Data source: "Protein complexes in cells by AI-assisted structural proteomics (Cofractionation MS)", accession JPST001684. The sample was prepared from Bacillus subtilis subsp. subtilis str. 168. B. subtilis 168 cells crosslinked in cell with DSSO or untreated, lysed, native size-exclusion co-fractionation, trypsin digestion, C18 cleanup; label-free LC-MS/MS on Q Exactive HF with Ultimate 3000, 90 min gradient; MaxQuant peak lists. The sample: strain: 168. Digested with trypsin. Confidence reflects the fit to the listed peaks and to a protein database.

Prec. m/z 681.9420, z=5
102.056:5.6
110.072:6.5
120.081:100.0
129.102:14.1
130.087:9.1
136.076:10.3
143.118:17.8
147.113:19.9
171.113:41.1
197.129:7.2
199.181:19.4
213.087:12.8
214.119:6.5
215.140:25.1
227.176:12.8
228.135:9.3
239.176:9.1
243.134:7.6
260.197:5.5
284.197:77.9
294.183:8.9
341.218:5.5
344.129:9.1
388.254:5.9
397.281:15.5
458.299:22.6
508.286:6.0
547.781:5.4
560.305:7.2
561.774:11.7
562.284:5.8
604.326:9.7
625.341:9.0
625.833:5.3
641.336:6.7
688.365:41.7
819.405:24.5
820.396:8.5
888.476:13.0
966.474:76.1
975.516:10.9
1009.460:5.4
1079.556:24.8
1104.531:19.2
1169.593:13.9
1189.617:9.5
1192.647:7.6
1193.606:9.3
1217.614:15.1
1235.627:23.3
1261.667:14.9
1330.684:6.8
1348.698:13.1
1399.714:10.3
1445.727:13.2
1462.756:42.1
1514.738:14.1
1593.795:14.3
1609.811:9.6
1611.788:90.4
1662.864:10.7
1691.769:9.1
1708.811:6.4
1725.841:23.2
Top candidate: EIEADKHDAIILNFANPDMVGHSGMVE(+14.02)PTIK [strong, 85%]
Chemical formula: C149H237N39O48S2
Precursor error: -0.2 ppm
Share of listed intensity explained: 58%
Backbone bonds with an ion: 17 of 30
Species: Bacillus subtilis
Ion assignments:
102.056:5.6 a1
110.072:6.5 immonium H
120.081:100.0 immonium F
129.102:14.1 y1-H2O
130.087:9.1 y1-NH3
136.076:10.3 unassigned
143.118:17.8 unassigned
147.113:19.9 y1
171.113:41.1 unassigned
197.129:7.2 unassigned
199.181:19.4 internal II-CO
213.087:12.8 internal PD
214.119:6.5 unassigned
215.140:25.1 a2
227.176:12.8 internal II
228.135:9.3 internal LN
239.176:9.1 unassigned
243.134:7.6 b2
260.197:5.5 y2
284.197:77.9 unassigned
294.183:8.9 unassigned
341.218:5.5 internal ILN
344.129:9.1 internal PDM
388.254:5.9 unassigned
397.281:15.5 unassigned
458.299:22.6 y4
508.286:6.0 unassigned
547.781:5.4 y10-H2O++
560.305:7.2 unassigned
561.774:11.7 b10++
562.284:5.8 unassigned
604.326:9.7 unassigned
625.341:9.0 unassigned
625.833:5.3 y12-H2O++
641.336:6.7 unassigned
688.365:41.7 unassigned
819.405:24.5 unassigned
820.396:8.5 unassigned
888.476:13.0 y8
966.474:76.1 unassigned
975.516:10.9 y9
1009.460:5.4 b9
1079.556:24.8 unassigned
1104.531:19.2 b10-H2O
1169.593:13.9 y11
1189.617:9.5 unassigned
1192.647:7.6 unassigned
1193.606:9.3 unassigned
1217.614:15.1 b11-H2O
1235.627:23.3 b11
1261.667:14.9 unassigned
1330.684:6.8 b12-H2O
1348.698:13.1 b12
1399.714:10.3 y13
1445.727:13.2 b13-NH3
1462.756:42.1 b13
1514.738:14.1 y14
1593.795:14.3 y15-H2O
1609.811:9.6 b14
1611.788:90.4 y15
1662.864:10.7 b15-H2O
1691.769:9.1 unassigned
1708.811:6.4 y16-NH3
1725.841:23.2 y16